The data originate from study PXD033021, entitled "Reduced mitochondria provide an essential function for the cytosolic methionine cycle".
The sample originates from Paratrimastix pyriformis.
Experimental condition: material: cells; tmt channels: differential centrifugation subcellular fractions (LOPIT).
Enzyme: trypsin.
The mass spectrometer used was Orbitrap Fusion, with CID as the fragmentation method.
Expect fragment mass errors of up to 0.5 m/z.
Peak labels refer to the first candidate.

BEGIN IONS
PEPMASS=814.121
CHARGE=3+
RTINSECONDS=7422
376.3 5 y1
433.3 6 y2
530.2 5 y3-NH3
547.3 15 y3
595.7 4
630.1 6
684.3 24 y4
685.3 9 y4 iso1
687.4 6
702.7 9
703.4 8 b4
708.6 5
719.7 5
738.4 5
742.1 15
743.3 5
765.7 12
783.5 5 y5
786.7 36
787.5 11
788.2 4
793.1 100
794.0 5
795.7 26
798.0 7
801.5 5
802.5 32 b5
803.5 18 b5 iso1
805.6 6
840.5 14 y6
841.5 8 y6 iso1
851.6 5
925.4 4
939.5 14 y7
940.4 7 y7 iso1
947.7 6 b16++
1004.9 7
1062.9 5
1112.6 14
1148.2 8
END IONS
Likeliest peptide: [TMT6plex]-NM[Oxidation]IVVPEMVGSVVGVHNGK[TMT6plex], low; alternatively [TMT6plex]-NMIVVPEM[Oxidation]VGSVVGVHNGK[TMT6plex], low
Taxon: Paratrimastix pyriformis
Precursor neutral mass: 2439.341 Da